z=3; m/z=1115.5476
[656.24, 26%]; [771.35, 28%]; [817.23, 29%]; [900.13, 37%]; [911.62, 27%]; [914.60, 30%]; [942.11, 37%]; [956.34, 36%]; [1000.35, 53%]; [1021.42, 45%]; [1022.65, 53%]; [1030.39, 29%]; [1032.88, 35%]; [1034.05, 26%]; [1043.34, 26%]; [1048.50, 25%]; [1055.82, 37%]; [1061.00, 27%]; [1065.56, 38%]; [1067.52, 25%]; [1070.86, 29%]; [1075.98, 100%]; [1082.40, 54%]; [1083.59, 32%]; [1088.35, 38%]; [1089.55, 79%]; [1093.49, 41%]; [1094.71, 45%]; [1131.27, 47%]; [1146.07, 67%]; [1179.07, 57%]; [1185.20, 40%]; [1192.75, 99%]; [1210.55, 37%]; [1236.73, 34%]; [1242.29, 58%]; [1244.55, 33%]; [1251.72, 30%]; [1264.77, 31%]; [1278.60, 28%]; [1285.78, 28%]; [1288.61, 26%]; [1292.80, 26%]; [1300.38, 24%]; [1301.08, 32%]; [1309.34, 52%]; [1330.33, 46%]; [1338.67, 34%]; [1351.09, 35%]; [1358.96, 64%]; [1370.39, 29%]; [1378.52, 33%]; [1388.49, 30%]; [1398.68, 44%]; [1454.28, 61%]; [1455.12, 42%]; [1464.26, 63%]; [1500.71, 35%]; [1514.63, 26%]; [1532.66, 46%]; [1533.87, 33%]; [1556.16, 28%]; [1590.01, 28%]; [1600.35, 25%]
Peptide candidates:
- EALISSFLQGTSQAVSAQMSESAGFADLVGQSK, probability 0.60
Neutral mass: 3343.621 Da
Matched peaks:
- y8, 817.23
- y19^2+, 956.34
- y10, 1021.42
- y21^2+, 1055.82
- b25^2+, 1264.77
- b26^2+, 1300.38
- b15, 1532.66
- b31^2+, 1556.16

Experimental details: Digestion: trypsin. The experiment used CID for fragmentation. Fragment m/z values are accurate only to about 0.5.